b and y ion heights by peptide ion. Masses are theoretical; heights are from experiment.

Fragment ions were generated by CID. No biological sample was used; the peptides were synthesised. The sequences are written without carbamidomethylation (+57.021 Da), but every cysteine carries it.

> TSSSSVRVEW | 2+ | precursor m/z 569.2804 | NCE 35
933.464, 100 [b9]
949.474, 55 [y8]
205.097, 36 [y1]
804.421, 34 [b8]
589.309, 34 [y4]
705.353, 27 [b7]
688.378, 26 [y5]
467.235, 26 [b9(2+)]
775.410, 25 [y6]
862.442, 22 [y7]
475.241, 19 [y8(2+)]
189.087, 14 [b2]
433.208, 11 [y3]
334.140, 7 [y2]
518.757, 6 [y9(2+)]
549.251, 5 [b6]
450.183, 4 [b5]
363.151, 3 [b4]
276.119, 2 [b3]
1036.506, 1 [y9]
388.208, 1 [y6(2+)]
344.692, 1 [y5(2+)]
402.714, 1 [b8(2+)]
353.180, 1 [b7(2+)]

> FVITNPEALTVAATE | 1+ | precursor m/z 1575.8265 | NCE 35
1185.651, 100 [b11]
1327.726, 95 [b13]
1428.758, 84 [y14]
1428.773, 84 [b14]
1256.688, 70 [b12]
985.535, 58 [b9]
1001.515, 43 [y10]
872.451, 31 [b8]
1086.583, 31 [b10]
1115.558, 16 [y11]
1329.690, 8 [y13]
775.420, 6 [y8]
575.319, 5 [b5]
904.462, 5 [y9]
672.372, 5 [b6]
1216.606, 5 [y12]
591.298, 4 [y6]
801.414, 4 [b7]
704.383, 3 [y7]
490.251, 1 [y5]

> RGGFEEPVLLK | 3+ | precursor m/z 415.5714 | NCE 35
569.402, 100 [y5]
285.205, 92 [y5(2+)]
338.656, 68 [b6(2+)]
547.262, 38 [b5]
676.305, 31 [b6]
274.135, 27 [b5(2+)]
549.801, 20 [b10(2+)]
698.445, 20 [y6]
260.197, 13 [y2]
373.281, 12 [y3]
387.182, 10 [b7(2+)]
472.349, 8 [y4]
349.726, 8 [y6(2+)]
271.151, 7 [b3]
436.717, 6 [b8(2+)]
147.113, 4 [y1]
418.220, 3 [b4]
214.130, 2 [b2]
209.614, 1 [b4(2+)]
187.144, 1 [y3(2+)]
516.292, 1 [y9(2+)]
985.510, 1 [b9]
872.426, 1 [b8]
773.358, 1 [b7]
827.487, 1 [y7]
136.079, 1 [b3(2+)]
414.247, 1 [y7(2+)]

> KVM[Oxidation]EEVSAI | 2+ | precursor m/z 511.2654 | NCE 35
890.429, 100 [b8]
445.718, 70 [b8(2+)]
732.360, 60 [b6]
290.171, 28 [y3]
819.392, 25 [b7]
203.139, 11 [y2]
633.291, 9 [b5]
375.206, 8 [b3]
389.239, 8 [y4]
647.325, 5 [y6]
410.199, 4 [b7(2+)]
504.249, 4 [b4]
794.360, 2 [y7]
366.683, 1 [b6(2+)]
518.282, 1 [y5]
228.171, 1 [b2]
893.428, 1 [y8]

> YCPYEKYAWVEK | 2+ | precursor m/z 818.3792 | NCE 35
656.832, 100 [y10(2+)]
1312.657, 73 [y10]
736.848, 13 [y11(2+)]
795.404, 13 [y6]
923.499, 13 [y7]
324.101, 11 [b2]
1052.541, 10 [y8]
632.340, 6 [y5]
1360.603, 5 [b10]
561.303, 5 [y4]
1215.604, 4 [y9]
1075.455, 4 [b8]
1261.535, 4 [b9]
713.260, 3 [b5]
1489.646, 3 [b11]
375.224, 3 [y3]
1004.418, 3 [b7]
608.306, 2 [y9(2+)]
584.217, 2 [b4]
276.155, 2 [y2]
421.154, 1 [b3]
421.181, 1 [b6(2+)]
841.355, 1 [b6]
745.326, 1 [b11(2+)]
631.271, 1 [b9(2+)]
680.805, 1 [b10(2+)]
526.774, 1 [y8(2+)]
462.253, 1 [y7(2+)]
538.231, 1 [b8(2+)]
1472.688, 1 [y11]
398.205, 1 [y6(2+)]

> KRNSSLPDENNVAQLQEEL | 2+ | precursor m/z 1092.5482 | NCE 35
1027.001, 100 [b18(2+)]
1027.517, 100 [b9]
898.474, 83 [b8]
686.394, 48 [b6]
962.480, 46 [b17(2+)]
1354.671, 43 [b12]
1498.702, 42 [y13]
1425.708, 32 [b13]
1553.767, 26 [b14]
897.958, 25 [b16(2+)]
1666.851, 20 [b15]
833.929, 18 [b15(2+)]
1255.603, 13 [b11]
1028.501, 13 [y18(2+)]
1286.622, 11 [y11]
1141.560, 11 [b10]
777.387, 9 [b14(2+)]
830.425, 8 [y7]
759.388, 7 [y6]
631.330, 6 [y5]
518.246, 5 [y4]
783.447, 4 [b7]
1611.786, 4 [y14]
573.310, 4 [b5]
1157.580, 4 [y10]
628.305, 3 [b11(2+)]
1043.537, 3 [y9]
929.494, 3 [y8]
399.246, 2 [b3]
1899.893, 2 [y17]
571.283, 2 [b10(2+)]
713.358, 2 [b13(2+)]
486.278, 2 [b4]
1698.818, 1 [y15]
677.839, 1 [b12(2+)]
390.187, 1 [y3]
1794.909, 1 [b16]
1785.850, 1 [y16]
1401.649, 1 [y12]
1923.952, 1 [b17]
514.262, 1 [b9(2+)]

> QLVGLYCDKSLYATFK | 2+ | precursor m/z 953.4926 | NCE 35
832.921, 100 [y14(2+)]
783.387, 70 [y13(2+)]
1395.661, 64 [y11]
1232.598, 52 [y10]
889.463, 40 [y15(2+)]
829.445, 34 [y7]
1565.767, 29 [y13]
629.329, 29 [y5]
957.540, 26 [y8]
466.266, 26 [y4]
1072.567, 21 [y9]
698.334, 20 [y11(2+)]
834.418, 18 [b7]
395.229, 15 [y3]
880.440, 11 [b15(2+)]
1664.835, 11 [y14]
754.876, 10 [y12(2+)]
742.413, 9 [y6]
1277.656, 9 [b11]
294.181, 9 [y2]
674.387, 9 [b6]
1511.756, 9 [b13]
1440.719, 8 [b12]
1508.745, 7 [y12]
1612.804, 7 [b14]
341.218, 6 [b3]
511.324, 5 [b5]
1077.540, 4 [b9]
616.803, 3 [y10(2+)]
756.382, 3 [b13(2+)]
1759.872, 2 [b15]
1164.572, 2 [b10]
398.240, 2 [b4]
536.787, 2 [y9(2+)]
639.332, 2 [b11(2+)]
720.863, 1 [b12(2+)]
582.790, 1 [b10(2+)]
1777.919, 1 [y15]
479.274, 1 [y8(2+)]
539.273, 1 [b9(2+)]

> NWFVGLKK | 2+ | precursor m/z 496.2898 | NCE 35
691.450, 100 [y6]
439.268, 27 [y7(2+)]
544.382, 25 [y5]
301.130, 24 [b2]
448.198, 20 [b3]
445.313, 18 [y4]
717.372, 5 [b6]
547.266, 4 [b4]
275.208, 3 [y2]
845.467, 3 [b7]
877.529, 3 [y7]
147.113, 2 [y1]
388.292, 2 [y3]
604.288, 1 [b5]
346.229, 1 [y6(2+)]
423.237, 1 [b7(2+)]

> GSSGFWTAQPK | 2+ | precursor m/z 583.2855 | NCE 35
730.388, 100 [y6]
922.405, 84 [b9]
244.166, 60 [y2]
544.309, 53 [y5]
511.259, 37 [y9(2+)]
372.224, 32 [y3]
443.261, 27 [y4]
436.183, 25 [b5]
794.347, 25 [b8]
877.457, 22 [y7]
622.262, 18 [b6]
934.478, 15 [y8]
723.310, 9 [b7]
554.775, 8 [y10(2+)]
1019.458, 7 [b10]
1021.510, 6 [y9]
439.232, 4 [y7(2+)]
467.743, 3 [y8(2+)]
289.114, 3 [b4]
365.698, 1 [y6(2+)]
232.093, 1 [b3]